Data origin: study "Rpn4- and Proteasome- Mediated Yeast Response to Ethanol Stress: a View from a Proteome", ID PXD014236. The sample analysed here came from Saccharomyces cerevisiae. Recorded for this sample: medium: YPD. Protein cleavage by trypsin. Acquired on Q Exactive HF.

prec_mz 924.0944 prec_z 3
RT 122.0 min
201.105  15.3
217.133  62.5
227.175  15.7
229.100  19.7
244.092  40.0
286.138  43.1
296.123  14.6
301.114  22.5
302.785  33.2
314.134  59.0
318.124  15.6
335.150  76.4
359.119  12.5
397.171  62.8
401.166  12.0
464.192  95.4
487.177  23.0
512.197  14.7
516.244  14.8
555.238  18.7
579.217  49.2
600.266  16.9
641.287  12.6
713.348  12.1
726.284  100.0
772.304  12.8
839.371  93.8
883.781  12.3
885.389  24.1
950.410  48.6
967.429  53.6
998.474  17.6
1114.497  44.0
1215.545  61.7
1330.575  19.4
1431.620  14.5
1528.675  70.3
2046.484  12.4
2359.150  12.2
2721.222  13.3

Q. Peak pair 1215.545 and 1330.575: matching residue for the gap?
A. Spacing 115.030 -> aspartate (D), residue mass 115.027.

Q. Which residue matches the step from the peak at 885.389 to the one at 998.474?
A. Here the gap is 113.085, a match for leucine or isoleucine (L/I) with its residue mass of 113.084.

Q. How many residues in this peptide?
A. A total of 24 residues.

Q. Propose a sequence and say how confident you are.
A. AGDQDIGDLLPFPTDTFQLFDEC(+57.02)R
Confidence in the match: secure, 99%

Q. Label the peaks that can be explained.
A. 227.175 is internal LL, 244.092 is b3, 286.138 is internal DIG, 296.123 is internal PTD-H2O, 301.114 is internal GDQ, 314.134 is internal PTD, 318.124 is y2-NH3, 335.150 is y2, 359.119 is internal DQD, 401.166 is internal DIGD, 464.192 is y3, 487.177 is b5, 579.217 is y4, 600.266 is b6, 726.284 is y5, 772.304 is b8, 839.371 is y6, 885.389 is b9, 950.410 is y7-NH3, 967.429 is y7, 998.474 is b10, 1114.497 is y8, 1215.545 is y9, 1330.575 is y10, 1431.620 is y11, 1528.675 is y12